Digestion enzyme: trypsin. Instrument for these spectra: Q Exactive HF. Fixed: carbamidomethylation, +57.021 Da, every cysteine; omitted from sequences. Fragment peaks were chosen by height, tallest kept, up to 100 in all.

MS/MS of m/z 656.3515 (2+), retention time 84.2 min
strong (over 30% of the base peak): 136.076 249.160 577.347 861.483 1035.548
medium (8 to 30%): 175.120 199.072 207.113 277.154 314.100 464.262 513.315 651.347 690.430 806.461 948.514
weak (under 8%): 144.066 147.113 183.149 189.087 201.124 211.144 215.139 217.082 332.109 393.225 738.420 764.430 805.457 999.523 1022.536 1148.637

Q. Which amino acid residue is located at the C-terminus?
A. R, arginine.

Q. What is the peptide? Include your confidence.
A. YLSSPLFESIR
Estimated confidence: 99%

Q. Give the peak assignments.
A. y9 (1035.548), immonium Y (136.076), a2 (249.160), y7 (861.483), y1 (175.120), y5 (651.347), y8 (948.514), internal ES-18 (199.072), b2 (277.154), internal ES (217.082), internal PL-28 (183.149), internal LS (201.124), internal PL (211.144), y6 (764.430), internal ES-28 (189.087), y10 (1148.637)

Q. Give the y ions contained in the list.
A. y1, y5, y6, y7, y8, y9 and y10.